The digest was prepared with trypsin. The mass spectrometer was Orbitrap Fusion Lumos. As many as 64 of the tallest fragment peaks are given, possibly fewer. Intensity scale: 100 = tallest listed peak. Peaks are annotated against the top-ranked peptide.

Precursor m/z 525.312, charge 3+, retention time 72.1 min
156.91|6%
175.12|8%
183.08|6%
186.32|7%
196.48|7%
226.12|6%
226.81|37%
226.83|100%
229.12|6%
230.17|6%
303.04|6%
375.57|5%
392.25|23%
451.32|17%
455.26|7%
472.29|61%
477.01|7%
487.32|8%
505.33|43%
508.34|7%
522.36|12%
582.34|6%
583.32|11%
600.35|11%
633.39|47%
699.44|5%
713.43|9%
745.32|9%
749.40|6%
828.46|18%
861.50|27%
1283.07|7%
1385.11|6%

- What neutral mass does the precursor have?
  Mass (neutral) 1572.914 Da, computed as (m/z − 1.00728) × 3.

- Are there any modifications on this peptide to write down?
  Yes, the peptide is modified: a TMTpro tag on the N-terminus.

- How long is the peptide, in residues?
  11 residues in total.

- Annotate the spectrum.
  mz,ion
175.12,y1 +R
472.29,y4 +PSL
600.35,y5 +Q
713.43,y6 +I
828.46,y7 +D
392.25,b1 +[TMTpro]-S
505.33,b2 +L
633.39,b3 +Q
861.50,b5 +LD
455.26,y4-17
582.34,y5-18
583.32,y5-17
487.32,b2-18
226.12,QP internal
229.12,LD internal

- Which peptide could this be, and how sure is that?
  {"[TMTpro]-SLQLDIQPSLR": "secure"}

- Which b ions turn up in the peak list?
  b1, b2, b3 and b5.